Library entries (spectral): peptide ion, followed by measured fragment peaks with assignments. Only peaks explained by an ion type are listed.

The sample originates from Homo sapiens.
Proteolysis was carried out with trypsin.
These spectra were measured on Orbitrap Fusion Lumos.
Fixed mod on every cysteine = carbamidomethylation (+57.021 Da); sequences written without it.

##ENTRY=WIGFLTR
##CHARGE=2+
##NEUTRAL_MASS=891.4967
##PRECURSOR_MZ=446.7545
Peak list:
593.342 <100.0> (y_5)
272.176 <43.9> (a_2)
706.427 <36.5> (y_6)
159.091 <33.1> (imm(W))
175.119 <31.4> (y_1)
120.080 <30.4> (imm(F))
536.322 <13.0> (y_4)
389.253 <9.1> (y_3)
//
P(correct): 99%